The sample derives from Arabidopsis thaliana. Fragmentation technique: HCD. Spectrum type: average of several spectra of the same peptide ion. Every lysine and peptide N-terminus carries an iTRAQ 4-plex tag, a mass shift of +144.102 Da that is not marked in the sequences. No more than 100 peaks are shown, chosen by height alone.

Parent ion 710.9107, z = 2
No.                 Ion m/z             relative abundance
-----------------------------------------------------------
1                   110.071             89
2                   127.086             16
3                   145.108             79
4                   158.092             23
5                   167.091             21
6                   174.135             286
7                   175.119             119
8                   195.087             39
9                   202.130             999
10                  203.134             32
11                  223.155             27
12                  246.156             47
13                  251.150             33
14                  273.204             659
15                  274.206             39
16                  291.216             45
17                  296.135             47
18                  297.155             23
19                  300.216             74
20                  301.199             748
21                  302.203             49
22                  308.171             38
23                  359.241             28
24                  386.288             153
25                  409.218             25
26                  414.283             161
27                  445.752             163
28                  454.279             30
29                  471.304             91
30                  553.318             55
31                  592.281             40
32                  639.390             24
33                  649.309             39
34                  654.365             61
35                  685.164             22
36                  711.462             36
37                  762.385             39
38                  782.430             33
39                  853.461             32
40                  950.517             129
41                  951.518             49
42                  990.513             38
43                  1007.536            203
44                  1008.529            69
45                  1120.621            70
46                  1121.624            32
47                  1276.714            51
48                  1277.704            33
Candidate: GVLGPAQTGHIAR - very high
Calculated mass: 1419.8068 Da
Cleavages seen: 11 of 12
Peak annotations:
110.071 → immonium H
145.108 → cleaved tag
158.092 → y1-NH3
167.091 → int(GH-CO)
174.135 → a1
175.119 → y1
195.087 → int(GH)
202.130 → b1
203.134 → b1 iso1
223.155 → int(HI-CO)
246.156 → y2
251.150 → int(HI)
273.204 → a2
274.206 → a2 iso1
296.135 → int(TGH)
297.155 → int(PAQ)
301.199 → b2
302.203 → b2 iso1
308.171 → int(GHI)
359.241 → y3
386.288 → a3
409.218 → int(TGHI)
414.283 → b3
471.304 → b4
553.318 → y5
592.281 → int(PAQTGH)
639.390 → b6
654.365 → y6
782.430 → y7
853.461 → y8
950.517 → y9
951.518 → y9 iso1
990.513 → y10-NH3
1007.536 → y10
1008.529 → y10 iso1
1120.621 → y11
1121.624 → y11 iso1